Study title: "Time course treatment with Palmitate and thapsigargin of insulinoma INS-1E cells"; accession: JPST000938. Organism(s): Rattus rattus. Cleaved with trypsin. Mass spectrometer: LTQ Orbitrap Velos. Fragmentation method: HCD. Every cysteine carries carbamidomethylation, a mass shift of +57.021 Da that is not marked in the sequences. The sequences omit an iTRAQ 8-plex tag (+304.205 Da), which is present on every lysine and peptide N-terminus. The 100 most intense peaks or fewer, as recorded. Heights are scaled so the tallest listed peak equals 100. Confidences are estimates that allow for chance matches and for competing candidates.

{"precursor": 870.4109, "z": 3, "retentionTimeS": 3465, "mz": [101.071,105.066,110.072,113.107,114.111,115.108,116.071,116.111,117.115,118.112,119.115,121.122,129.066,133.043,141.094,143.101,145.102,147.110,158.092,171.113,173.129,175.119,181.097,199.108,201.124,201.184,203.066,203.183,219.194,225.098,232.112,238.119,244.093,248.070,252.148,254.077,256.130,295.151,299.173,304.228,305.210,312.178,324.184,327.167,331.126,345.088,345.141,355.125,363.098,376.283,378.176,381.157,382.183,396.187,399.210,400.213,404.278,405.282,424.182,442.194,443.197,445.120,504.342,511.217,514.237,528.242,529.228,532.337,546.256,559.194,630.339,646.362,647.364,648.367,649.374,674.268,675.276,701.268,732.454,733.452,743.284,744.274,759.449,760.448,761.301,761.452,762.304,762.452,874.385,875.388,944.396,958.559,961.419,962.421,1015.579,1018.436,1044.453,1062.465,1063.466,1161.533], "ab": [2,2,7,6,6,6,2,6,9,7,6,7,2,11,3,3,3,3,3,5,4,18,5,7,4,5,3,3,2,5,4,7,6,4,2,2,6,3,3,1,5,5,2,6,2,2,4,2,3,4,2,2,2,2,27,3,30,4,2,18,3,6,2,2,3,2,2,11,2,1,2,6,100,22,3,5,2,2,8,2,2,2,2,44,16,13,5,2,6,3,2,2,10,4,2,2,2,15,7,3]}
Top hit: VQDIPTGADSCVTSLSCDSHR, probability 99%
Modified residues: only the fixed ones; Calculated mass: 2608.2164 Da; Mass error: -2.1 ppm; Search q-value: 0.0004; Source protein: Regulatory associated protein of MTOR, complex 1 (Rptor, D3ZDU2); Location: 1176-1196; Observed mass: 2608.211 Da; Order not shown by the fragments: P5-T6, A8-C11
Peak labels:
- 175.119: y1
- 312.178: y2
- 399.210: y3
- 514.237: y4
- 674.268: y5
- 761.301: y6
- 381.157: y6²⁺
- 874.385: y7
- 961.419: y8
- 1062.465: y9
- 1161.533: y10
- 404.278: b1
- 532.337: b2
- 647.364: b3
- 760.448: b4
- 958.559: b6
- 1015.579: b7
- 158.092: y1-NH3
- 295.151: y2-NH3
- 382.183: y3-NH3
- 743.284: y6-H2O
- 744.274: y6-NH3
- 944.396: y8-NH3
- 1044.453: y9-H2O
- 630.339: b3-NH3
- 376.283: a1
- 504.342: a2
- 732.454: a4
- 129.066: int. GA
- 171.113: int. PT-CO
- 173.129: int. VT-CO
- 181.097: int. PT-H2O
- 199.108: int. PT
- 201.124: int. VT
- 203.066: int. DS
- 225.098: int. SH
- 238.119: int. PTG-H2O
- 244.093: int. QD
- 248.070: int. SC
- 256.130: int. PTG
- 327.167: int. PTGA
- 331.126: int. GADS
- 345.088: int. DSC-H2O
- 345.141: int. TGAD
- 363.098: int. DSC
- 442.194: int. PTGAD
- 529.228: int. PTGADS
- 101.071: Imm-Q
- 110.072: Imm-H
- 133.043: Imm-C(cam)
- 305.210: cleaved tag
- 113.107: tag reporter
- 114.111: tag reporter
- 115.108: tag reporter
- 116.111: tag reporter
- 117.115: tag reporter
- 118.112: tag reporter
- 119.115: tag reporter
- 121.122: tag reporter
- 400.213: y3 isotope
- 405.282: b1 isotope
- 443.197: int. PTGAD isotope
- 648.367: b3 isotope
- 649.374: b3 2nd isotope
- 675.276: y5 isotope
- 733.452: a4 isotope
- 761.452: b4 isotope
- 762.304: y6 isotope
- 762.452: b4 2nd isotope
- 875.388: y7 isotope
- 962.421: y8 isotope
- 1063.466: y9 isotope